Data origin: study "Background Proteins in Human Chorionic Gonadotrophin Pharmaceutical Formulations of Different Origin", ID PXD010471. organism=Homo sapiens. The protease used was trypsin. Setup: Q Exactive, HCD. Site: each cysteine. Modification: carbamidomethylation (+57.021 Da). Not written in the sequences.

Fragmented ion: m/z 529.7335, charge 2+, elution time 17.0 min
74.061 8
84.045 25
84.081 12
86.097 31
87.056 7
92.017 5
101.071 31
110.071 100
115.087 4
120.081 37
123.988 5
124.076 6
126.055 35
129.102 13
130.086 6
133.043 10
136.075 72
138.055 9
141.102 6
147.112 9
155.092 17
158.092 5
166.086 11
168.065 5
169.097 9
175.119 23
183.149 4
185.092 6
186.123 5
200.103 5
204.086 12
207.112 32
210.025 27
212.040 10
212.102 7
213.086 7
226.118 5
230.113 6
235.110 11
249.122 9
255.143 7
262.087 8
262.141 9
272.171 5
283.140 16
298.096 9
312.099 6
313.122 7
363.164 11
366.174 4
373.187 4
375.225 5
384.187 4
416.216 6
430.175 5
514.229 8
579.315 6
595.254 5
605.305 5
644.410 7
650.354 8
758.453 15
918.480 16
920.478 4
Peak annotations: y1 +F 166.09, y2 +M[+15.9949] 313.12, y5 +PAN 595.25, b2 +YA 235.11, b3 +Q 363.16, y2-CH4SO 249.12, a2 207.11, int(PAN) 283.14, int(TPAN) 384.19, int(PANM[+15.9949]) 430.18, T immonium 74.06, Q-NH3 immonium 84.05, N immonium 87.06, Q immonium 101.07, F immonium 120.08, Y immonium 136.08
Possible identities:
- YAQTPANM[+15.9949]F, 60%
Neutral mass: 1057.452 Da